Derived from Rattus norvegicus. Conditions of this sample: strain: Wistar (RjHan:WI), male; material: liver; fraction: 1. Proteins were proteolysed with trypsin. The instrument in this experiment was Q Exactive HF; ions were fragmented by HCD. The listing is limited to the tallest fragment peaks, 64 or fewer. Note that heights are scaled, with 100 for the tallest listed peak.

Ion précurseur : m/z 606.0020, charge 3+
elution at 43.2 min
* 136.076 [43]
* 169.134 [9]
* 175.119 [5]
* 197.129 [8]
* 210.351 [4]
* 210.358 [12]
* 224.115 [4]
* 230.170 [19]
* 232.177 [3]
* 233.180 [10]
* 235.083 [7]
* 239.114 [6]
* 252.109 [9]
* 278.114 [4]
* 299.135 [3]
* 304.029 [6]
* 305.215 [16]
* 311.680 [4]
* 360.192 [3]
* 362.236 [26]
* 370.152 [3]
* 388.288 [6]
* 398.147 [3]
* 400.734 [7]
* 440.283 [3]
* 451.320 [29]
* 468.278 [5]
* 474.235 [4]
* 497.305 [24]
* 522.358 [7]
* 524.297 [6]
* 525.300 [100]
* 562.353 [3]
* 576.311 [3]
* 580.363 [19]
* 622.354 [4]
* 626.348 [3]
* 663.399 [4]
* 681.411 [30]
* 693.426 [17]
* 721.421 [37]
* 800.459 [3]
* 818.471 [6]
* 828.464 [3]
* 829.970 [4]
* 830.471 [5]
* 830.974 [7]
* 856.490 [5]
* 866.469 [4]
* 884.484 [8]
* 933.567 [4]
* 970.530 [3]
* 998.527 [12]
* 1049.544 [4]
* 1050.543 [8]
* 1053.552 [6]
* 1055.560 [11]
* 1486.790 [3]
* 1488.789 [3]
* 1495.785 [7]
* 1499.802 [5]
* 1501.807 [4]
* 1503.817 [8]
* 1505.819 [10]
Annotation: {"451.320": "y1", "580.363": "y2", "681.411": "y3", "818.471": "y4", "362.236": "b1", "525.300": "b2", "622.354": "b3", "721.421": "b4", "884.484": "b5", "998.527": "b6", "562.353": "y2-H2O", "663.399": "y3-H2O", "800.459": "y4-H2O", "400.734": "y4-H2O^2", "866.469": "b5-H2O", "497.305": "a2", "693.426": "a4", "856.490": "a5", "970.530": "a6", "169.134": "int PV-CO", "197.129": "int PV", "224.115": "int NH-CO", "239.114": "int HT", "252.109": "int NH", "278.114": "int YN", "360.192": "int YPV", "474.235": "int PVYN", "136.076": "Imm-Y", "305.215": "intact tag"}
Proposed sequence: [TMTpro]-GYPVYNHTEK[TMTpro], 0.99
Elemental formula: C71[13C]14H128N16[15N]4O23
Precursor mass error: +1.6 ppm
Intensity explained: 69%
Bond coverage: 9 of 9
From protein: Glycine N-acyltransferase-like protein (Glyatl1, B1H250)
Species: Rattus norvegicus
Neutral mass: 1814.984 Da
Stretches of unproven order: none